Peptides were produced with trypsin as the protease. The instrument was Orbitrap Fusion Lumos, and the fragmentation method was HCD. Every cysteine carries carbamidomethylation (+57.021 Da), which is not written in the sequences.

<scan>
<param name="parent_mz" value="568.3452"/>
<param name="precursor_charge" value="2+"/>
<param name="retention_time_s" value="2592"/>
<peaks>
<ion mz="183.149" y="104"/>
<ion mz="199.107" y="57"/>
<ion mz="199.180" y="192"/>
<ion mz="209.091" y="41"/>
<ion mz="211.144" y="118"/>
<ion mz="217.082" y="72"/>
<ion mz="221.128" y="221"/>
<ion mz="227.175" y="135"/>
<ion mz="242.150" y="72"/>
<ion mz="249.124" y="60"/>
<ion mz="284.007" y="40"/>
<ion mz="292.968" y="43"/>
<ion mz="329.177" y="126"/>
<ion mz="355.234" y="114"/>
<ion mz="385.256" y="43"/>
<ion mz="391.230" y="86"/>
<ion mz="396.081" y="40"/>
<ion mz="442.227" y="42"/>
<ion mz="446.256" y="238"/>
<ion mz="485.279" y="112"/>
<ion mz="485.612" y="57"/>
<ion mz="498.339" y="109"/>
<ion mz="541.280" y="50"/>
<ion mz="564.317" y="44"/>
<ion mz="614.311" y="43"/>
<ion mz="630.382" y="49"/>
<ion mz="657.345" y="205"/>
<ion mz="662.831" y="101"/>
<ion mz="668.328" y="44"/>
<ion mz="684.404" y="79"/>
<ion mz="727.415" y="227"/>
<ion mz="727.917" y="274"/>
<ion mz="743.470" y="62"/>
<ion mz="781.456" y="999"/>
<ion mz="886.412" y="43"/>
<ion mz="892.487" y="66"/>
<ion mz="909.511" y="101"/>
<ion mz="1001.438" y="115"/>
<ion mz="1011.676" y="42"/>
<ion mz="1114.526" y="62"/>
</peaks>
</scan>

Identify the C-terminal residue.
P = proline.

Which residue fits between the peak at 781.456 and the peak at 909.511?
The observed gap, 128.055, agrees with the residue mass of glutamine (Q), 128.059.

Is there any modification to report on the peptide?
None.

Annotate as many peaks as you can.
199.180: a2 | 211.144: y2-H2O | 227.175: b2 | 242.150: internal LQ | 355.234: b3 | 385.256: y3 | 391.230: y7^2+ | 446.256: y8-H2O^2+ | 498.339: y4 | 684.404: y6 | 781.456: y7 | 892.487: y8-NH3 | 909.511: y8

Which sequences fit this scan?
#1 LLQPGEIRLP, probability 0.99
Apparently also in the isolation window: TDYPLIDNDPHFTR, 3+, precursor 568.61. Ions: 217.082: b2 | 657.345: y5 | 886.412: y7 | 1001.438: y8 | 1114.526: y9